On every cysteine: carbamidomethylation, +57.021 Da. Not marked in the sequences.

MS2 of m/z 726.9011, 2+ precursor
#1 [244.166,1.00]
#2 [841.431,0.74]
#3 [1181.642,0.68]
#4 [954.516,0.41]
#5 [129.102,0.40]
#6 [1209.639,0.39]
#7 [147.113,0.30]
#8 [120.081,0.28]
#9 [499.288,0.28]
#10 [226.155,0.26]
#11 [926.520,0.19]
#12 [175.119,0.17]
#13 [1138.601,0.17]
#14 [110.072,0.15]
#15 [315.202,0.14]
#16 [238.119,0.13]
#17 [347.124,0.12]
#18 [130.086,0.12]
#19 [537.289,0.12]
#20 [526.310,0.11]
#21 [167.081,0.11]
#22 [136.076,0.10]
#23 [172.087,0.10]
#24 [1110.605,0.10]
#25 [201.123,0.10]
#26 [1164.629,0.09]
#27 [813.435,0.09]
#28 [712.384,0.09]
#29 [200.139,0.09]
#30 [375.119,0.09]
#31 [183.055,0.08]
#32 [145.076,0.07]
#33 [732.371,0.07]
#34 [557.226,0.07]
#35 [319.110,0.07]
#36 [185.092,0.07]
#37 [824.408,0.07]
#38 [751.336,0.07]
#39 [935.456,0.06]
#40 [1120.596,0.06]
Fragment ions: 147.11: y1 | 244.17: y2 | 315.20: y3 | 499.29: y5 | 526.31: b5 | 712.38: b6 | 841.43: b7 | 954.52: b8 | 1138.60: b10 | 1209.64: b11 | 129.10: y1-H2O | 130.09: y1-NH3 | 226.16: y2-H2O | 824.41: b7-NH3 | 1120.60: b10-H2O | 813.44: a7 | 926.52: a8 | 1110.61: a10 | 1181.64: a11 | 167.08: int. PS-H2O | 185.09: int. PS
Likeliest peptide: RGAIQWEIPSAPK [99%]
Formula: C66H105N19O18 | Calculated monoisotopic mass: 1451.7885 Da | Precursor mass error: -0.6 ppm | Matched intensity: 74% | Cleavages seen: 7 of 12 | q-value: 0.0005

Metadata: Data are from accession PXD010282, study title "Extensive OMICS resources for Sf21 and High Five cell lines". Species in the dataset: Spodoptera frugiperda and Trichoplusia ni. Sample conditions: strain: Sf21; material: cells; extract: tryptic peptides, high pH reversed-phase prefractionated; method: MaxQuant Andromeda peak list, HCD FTMS. Protein cleavage by trypsin. Charge deconvolution was applied to those fragments whose charge was readable.